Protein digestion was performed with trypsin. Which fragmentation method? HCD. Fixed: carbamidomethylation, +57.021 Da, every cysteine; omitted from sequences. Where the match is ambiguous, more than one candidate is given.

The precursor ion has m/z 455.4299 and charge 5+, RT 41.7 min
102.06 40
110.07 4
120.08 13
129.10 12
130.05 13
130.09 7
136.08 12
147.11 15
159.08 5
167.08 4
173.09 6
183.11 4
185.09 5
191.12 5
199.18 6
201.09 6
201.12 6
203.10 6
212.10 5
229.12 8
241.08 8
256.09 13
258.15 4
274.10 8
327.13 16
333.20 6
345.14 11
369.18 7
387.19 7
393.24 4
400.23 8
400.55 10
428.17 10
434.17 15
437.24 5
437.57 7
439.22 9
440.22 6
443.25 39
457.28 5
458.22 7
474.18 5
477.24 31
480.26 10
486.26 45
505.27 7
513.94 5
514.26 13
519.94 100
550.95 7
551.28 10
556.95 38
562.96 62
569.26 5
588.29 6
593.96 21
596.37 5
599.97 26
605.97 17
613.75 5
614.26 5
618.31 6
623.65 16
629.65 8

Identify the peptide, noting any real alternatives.
#1 IDGTAEETEEREQATPRGRK [almost certain]

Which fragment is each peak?
519.94 [y13+++], 562.96 [y14+++], 486.26 [y12+++], 102.06 [E immonium], 443.25 [y11+++], 605.97 [y15+++], 147.11 [y1], 256.09 [internal DGT-H2O], 129.10 [y1-H2O], 345.14 [internal DGTA], 274.10 [internal DGT], 229.12 [b2], 400.23 [y10+++], 629.65 [y16+++], 369.18 [b4-H2O], 387.19 [b4], 130.09 [y1-NH3], 458.22 [b5], 440.22 [b5-H2O], 201.09 [internal AE], 201.12 [a2], 173.09 [internal TA], 596.37 [y5-NH3], 159.08 [internal GT], 457.28 [y8++], 569.26 [b6-H2O], 258.15 [a3], 393.24 [y7++]

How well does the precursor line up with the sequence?
Using the theoretical m/z of 455.4281, one obtains an error of +3.8 ppm.

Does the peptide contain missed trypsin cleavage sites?
Yes, 3; the enzyme did not cut after R11, R17 and R19.

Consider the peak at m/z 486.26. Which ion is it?
The peak at m/z 486.26 is the ion y12+++, which here means the last 12 residues (EEREQATPRGRK), charge 3+.

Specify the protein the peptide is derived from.
Nuclear receptor corepressor 1 (NCOR1, O75376), residues 554 to 573.